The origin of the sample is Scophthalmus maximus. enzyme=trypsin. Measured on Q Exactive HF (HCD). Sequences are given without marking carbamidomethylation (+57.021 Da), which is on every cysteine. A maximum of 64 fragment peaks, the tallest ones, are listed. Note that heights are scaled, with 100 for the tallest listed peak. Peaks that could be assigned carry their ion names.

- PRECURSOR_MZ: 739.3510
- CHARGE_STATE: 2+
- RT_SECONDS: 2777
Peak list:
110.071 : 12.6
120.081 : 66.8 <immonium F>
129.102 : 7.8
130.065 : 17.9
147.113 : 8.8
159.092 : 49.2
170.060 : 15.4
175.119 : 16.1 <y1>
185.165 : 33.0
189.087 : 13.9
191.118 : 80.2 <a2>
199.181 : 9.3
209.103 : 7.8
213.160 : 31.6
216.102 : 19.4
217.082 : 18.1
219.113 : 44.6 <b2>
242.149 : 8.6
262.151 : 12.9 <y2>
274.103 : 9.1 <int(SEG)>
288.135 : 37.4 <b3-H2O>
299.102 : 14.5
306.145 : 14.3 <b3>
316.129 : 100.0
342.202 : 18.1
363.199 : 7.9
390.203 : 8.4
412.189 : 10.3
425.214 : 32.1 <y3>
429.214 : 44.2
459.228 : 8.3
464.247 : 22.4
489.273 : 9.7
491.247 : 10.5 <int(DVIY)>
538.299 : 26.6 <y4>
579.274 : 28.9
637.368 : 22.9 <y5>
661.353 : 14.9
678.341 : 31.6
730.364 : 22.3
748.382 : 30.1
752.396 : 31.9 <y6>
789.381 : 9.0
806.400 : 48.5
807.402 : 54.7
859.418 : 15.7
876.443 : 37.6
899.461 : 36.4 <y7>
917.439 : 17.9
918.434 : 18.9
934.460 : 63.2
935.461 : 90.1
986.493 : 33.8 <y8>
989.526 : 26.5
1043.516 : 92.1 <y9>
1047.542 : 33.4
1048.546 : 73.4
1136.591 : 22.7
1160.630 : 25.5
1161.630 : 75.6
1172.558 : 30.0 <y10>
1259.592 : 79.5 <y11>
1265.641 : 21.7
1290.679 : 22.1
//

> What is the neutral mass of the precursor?
From (m/z − 1.00728) × 2 we get 1476.687 Da.

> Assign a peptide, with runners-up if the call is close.
  AFSEGSFDVIYSR, 99%
Looks chimeric with: WELLQQVDTSTR (2+, m/z 738.38): 316.129 = b2, 363.199 = y3, 429.214 = b3, 464.247 = y4, 579.274 = y5, 678.341 = y6, 806.400 = y7, 934.460 = y8, 1047.542 = y9, 1160.630 = y10